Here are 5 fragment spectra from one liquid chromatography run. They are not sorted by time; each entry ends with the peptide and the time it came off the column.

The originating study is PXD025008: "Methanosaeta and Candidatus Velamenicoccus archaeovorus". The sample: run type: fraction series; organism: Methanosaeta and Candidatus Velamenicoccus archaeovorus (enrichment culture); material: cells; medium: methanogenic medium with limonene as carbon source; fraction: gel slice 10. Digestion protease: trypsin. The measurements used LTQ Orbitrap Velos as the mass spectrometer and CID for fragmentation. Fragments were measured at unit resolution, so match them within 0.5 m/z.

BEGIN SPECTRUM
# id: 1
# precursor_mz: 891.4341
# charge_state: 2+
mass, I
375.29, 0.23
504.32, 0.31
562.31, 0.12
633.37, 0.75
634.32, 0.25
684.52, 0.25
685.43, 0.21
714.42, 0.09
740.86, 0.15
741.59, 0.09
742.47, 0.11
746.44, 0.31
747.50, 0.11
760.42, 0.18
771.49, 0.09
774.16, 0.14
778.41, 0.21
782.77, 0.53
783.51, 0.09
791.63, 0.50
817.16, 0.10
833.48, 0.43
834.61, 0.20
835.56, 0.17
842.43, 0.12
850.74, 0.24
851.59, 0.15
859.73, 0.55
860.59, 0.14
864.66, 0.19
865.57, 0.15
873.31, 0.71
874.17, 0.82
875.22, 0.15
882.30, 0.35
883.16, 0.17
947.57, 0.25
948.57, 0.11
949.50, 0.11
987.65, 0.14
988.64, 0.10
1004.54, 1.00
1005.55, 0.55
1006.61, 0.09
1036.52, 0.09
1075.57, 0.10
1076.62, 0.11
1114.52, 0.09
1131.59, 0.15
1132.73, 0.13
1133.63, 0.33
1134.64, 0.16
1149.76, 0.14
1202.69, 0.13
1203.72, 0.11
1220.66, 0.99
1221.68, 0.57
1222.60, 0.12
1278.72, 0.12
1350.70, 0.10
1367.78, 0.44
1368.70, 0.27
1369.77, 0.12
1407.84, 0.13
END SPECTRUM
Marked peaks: 375.29: y3 +TVR; 504.32: y4 +E; 633.37: y5 +E; 746.44: y6 +I; 833.48: y7 +S; 947.57: y8 +N; 1004.54: y9 +G; 1133.63: y10 +E; 1220.66: y11 +S; 1367.78: y12 +M[Oxidation]; 684.52: y12(2+); 740.86: y13(2+) +L; 791.63: y14(2+) +T; 562.31: b5; 778.41: b7 +SE; 949.50: b9 +GN; 1036.52: b10 +S; 1278.72: b12 +IE; 760.42: b7-18; 1131.59: b11-18; 882.30: precursor-18(2+); 634.32: y5+i; 747.50: y6+i; 834.61: y7+i; 948.57: y8+i; 1005.55: y9+i; 1132.73: b11-18+i; 1134.64: y10+i; 1221.68: y11+i; 1368.70: y12+i
Peptide: ISTLM[Oxidation]SEGNSIEETVR, probability 99%
tR = 42.2 min

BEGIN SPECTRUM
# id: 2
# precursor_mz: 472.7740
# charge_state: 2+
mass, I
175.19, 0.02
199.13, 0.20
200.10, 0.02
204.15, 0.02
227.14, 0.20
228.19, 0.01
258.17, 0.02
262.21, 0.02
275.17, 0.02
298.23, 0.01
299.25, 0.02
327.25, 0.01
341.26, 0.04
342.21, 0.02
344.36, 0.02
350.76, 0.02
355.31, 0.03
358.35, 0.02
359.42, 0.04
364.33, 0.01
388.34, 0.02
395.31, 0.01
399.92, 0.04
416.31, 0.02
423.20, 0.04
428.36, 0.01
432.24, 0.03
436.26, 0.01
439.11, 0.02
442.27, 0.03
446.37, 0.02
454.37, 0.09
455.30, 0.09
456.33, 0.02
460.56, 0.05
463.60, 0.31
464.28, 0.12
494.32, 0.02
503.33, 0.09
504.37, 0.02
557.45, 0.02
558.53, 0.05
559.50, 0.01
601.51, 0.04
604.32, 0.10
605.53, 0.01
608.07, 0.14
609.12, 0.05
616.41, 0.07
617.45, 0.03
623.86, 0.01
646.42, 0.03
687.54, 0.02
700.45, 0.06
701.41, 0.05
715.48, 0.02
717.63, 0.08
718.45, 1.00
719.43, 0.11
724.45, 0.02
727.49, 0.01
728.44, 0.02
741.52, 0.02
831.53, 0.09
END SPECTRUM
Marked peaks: 204.15: y2 +GK; 275.17: y3 +A; 503.33: y5 +DL; 604.32: y6 +T; 718.45: y7 +N; 831.53: y8 +L; 416.31: y8(2+); 227.14: b2 +IL; 341.26: b3 +N; 442.27: b4 +T; 700.45: y7-18; 199.13: a2; 463.60: precursor-18(2+); 504.37: y5+i; 719.43: y7+i
Peptide: ILNTDLAGK, probability 99%
tR = 28.5 min

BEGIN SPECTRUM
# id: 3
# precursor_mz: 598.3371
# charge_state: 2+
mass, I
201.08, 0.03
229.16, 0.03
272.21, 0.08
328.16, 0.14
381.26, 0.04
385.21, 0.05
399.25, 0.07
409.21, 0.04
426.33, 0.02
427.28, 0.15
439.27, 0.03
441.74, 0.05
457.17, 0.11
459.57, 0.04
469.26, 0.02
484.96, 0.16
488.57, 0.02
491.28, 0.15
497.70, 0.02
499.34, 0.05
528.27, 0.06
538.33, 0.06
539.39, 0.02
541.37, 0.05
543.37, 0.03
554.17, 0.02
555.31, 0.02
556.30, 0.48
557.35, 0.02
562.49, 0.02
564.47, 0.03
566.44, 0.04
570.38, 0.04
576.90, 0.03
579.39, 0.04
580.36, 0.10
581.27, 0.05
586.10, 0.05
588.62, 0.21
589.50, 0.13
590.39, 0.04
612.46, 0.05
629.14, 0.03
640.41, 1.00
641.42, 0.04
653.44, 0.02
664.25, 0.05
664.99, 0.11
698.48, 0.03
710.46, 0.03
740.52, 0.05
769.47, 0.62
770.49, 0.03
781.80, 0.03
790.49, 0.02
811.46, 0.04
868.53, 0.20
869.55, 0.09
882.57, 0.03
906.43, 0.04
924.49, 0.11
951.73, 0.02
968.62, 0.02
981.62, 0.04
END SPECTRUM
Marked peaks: 272.21: y2 +PR; 543.37: y5 +GTI; 640.41: y6 +P; 769.47: y7 +E; 868.53: y8 +V; 981.62: y9 +L; 491.28: y9(2+); 328.16: b3 +VDL; 427.28: b4 +V; 556.30: b5 +E; 653.44: b6 +P; 710.46: b7 +G; 811.46: b8 +T; 924.49: b9 +I; 469.26: y4-17; 409.21: b4-18; 538.33: b5-18; 906.43: b9-18; 399.25: a4; 539.39: b5-18+i; 557.35: b5+i; 641.42: y6+i; 770.49: y7+i; 869.55: y8+i
Peptide: VDLVEPGTIPR, probability 99%
tR = 42.3 min

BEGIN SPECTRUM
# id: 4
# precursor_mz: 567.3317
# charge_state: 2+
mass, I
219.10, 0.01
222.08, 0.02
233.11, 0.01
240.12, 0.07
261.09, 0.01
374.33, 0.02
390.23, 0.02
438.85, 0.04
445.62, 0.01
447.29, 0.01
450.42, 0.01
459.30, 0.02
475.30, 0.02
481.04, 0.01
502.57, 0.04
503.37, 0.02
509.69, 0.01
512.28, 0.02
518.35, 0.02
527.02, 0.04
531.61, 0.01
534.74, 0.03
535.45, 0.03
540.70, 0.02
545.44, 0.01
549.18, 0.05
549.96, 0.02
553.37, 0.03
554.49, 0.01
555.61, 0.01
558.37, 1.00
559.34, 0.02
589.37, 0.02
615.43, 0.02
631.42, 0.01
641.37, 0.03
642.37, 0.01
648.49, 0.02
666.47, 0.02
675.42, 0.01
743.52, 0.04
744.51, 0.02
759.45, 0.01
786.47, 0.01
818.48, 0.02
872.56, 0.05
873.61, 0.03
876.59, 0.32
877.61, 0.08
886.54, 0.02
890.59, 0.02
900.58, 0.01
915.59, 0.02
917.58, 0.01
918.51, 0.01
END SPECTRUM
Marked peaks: 390.23: y4; 553.37: y5 +Y; 876.59: y8 +PLI; 438.85: y8(2+); 535.45: y5-18; 240.12: b2-18; 558.37: precursor-18(2+); 554.49: y5+i; 877.61: y8+i
Peptide: EKPLIYAATK, probability 99%
tR = 23.2 min

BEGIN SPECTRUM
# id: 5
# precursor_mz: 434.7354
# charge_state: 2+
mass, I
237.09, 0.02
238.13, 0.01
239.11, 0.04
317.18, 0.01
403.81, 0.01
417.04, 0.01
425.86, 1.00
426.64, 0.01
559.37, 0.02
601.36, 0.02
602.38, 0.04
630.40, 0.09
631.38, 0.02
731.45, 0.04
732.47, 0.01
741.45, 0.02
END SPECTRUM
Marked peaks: 317.18: y3 +AAR; 630.40: y6 +ALE; 731.45: y7 +T; 239.11: b2 +HT; 425.86: precursor-18(2+); 631.38: y6+i; 732.47: y7+i
Peptide: HTALEAAR, probability 95%
tR = 9.7 min